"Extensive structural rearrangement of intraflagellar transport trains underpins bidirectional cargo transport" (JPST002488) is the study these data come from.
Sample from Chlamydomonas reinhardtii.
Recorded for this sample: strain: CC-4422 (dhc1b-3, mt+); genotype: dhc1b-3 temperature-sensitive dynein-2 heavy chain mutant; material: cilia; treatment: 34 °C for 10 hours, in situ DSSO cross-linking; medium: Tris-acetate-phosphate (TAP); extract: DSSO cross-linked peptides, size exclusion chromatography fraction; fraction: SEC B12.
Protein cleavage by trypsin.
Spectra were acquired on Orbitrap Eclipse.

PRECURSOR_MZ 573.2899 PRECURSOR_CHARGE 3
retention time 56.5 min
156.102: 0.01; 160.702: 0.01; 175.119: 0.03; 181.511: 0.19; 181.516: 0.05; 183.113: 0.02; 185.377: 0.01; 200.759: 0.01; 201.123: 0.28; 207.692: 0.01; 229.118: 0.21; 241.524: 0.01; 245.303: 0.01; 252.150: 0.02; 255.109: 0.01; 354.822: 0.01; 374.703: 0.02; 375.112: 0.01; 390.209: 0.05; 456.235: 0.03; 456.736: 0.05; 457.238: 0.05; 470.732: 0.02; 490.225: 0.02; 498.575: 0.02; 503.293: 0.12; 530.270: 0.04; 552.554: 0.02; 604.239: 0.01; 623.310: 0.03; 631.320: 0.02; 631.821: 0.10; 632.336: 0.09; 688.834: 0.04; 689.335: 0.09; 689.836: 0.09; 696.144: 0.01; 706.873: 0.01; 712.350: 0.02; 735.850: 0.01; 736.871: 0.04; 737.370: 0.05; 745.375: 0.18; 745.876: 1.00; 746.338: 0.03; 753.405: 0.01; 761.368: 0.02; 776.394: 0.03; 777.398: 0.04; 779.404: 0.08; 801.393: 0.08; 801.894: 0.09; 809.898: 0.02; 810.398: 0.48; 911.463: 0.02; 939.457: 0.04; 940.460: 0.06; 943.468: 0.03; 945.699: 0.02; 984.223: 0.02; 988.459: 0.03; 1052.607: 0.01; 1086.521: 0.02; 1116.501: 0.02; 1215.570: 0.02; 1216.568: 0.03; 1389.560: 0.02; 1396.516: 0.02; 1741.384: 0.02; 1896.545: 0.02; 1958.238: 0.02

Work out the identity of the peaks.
[(175.119, "y1 +R"), (390.209, "y3 +NT"), (503.293, "y4 +L"), (252.150, "y4(2+)"), (632.336, "y5 +E"), (779.404, "y6 +F"), (631.320, "y9(2+) +RYY"), (688.834, "y10(2+) +D"), (745.375, "y11(2+) +L"), (809.898, "y12(2+) +E"), (229.118, "b2 +VE"), (776.394, "b6"), (939.457, "b7 +Y"), (1086.521, "b8 +F"), (1215.570, "b9 +E"), (201.123, "a2"), (911.463, "a7")]

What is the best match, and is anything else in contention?
VELDRYYFELNTR (prob. 99%)

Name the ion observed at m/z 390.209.
m/z 390.209 represents y3, namely the last 3 residues (NTR), charge 1+.

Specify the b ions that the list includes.
b2, b6, b7, b8 and b9.